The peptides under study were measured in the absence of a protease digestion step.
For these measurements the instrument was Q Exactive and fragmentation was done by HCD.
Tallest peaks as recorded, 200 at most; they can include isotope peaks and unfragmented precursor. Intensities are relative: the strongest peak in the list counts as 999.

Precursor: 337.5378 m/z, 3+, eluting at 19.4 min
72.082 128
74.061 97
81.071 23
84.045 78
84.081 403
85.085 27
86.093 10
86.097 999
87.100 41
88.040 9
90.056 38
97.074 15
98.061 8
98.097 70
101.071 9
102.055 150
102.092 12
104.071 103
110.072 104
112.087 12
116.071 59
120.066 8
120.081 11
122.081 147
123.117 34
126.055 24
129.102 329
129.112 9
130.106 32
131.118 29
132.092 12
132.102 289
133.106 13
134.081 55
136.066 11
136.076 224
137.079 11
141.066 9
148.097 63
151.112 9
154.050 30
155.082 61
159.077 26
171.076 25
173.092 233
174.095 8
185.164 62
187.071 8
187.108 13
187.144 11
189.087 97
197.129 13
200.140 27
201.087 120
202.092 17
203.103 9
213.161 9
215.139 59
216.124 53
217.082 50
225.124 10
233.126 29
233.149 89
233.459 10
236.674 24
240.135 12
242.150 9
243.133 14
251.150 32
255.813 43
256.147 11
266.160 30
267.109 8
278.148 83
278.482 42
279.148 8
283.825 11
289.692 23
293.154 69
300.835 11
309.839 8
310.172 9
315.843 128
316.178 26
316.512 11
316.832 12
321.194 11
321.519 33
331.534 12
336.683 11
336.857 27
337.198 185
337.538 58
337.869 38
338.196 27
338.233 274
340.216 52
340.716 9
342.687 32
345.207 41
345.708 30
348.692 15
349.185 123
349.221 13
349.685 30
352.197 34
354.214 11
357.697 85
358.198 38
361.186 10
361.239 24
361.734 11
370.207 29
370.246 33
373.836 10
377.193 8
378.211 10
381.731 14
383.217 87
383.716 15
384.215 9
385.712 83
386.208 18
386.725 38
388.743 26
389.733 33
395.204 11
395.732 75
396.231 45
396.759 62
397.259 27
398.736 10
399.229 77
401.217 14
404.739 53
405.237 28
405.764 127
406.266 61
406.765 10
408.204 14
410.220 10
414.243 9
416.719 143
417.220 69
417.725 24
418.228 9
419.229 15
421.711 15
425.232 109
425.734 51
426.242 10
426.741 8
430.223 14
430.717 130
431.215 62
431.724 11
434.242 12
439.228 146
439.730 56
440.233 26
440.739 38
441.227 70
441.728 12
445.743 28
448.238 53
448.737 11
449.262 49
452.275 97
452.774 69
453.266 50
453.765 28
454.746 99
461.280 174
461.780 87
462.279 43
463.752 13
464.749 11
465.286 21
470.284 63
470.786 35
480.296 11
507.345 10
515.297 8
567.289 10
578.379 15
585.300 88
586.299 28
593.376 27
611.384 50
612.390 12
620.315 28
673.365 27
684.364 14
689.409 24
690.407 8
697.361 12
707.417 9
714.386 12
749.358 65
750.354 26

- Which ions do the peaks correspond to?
  86.097 = L/I immonium, 84.081 = K-NH3 immonium, 132.102 = y1, 173.092 = a2, 461.280 = y8-H2O²⁺, 102.055 = E immonium, 405.764 = y7²⁺, 201.087 = b2, 110.072 = H immonium, 74.061 = T immonium, 233.149 = y2, 461.780 = y8-H2O²⁺ isotope, 84.045 = E-H2O immonium, 470.284 = y8²⁺, 396.759 = y7-H2O²⁺, 406.266 = y7²⁺ isotope, 215.139 = y2-H2O, 337.538 = prec³⁺, 611.384 = y5, 462.279 = y8-H2O²⁺ 2nd isotope, 87.100 = L/I immonium isotope, 470.786 = y8²⁺ isotope, 352.197 = y3-H2O, 370.246 = y6²⁺, 389.733 = b7²⁺, 370.207 = y3, 85.085 = K-NH3 immonium isotope, 397.259 = y7-H2O²⁺ isotope, 593.376 = y5-H2O, 361.239 = y6-H2O²⁺, 465.286 = y4-H2O, 202.092 = b2 isotope, 133.106 = y1 isotope, 331.534 = prec-H2O³⁺, 612.390 = y5 isotope, 361.734 = y6-NH3²⁺, 480.296 = int KIHT, 406.765 = y7²⁺ 2nd isotope, 242.150 = y4²⁺, 174.095 = a2 isotope

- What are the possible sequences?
  #1 AEAKKIHTL	0.99

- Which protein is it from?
  Zinc fingers and homeoboxes protein 3 (ZHX3, Q9H4I2), residues 194 to 202.

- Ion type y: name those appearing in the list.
  y1, y2, y3, y4, y5, y6, y7 and y8.

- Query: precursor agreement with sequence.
  The error is -0.5 ppm, given a calculated m/z of 337.5380.

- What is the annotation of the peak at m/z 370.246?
  The peak at m/z 370.246 belongs to y6²⁺, i.e. the last 6 residues (KKIHTL), charge 2+.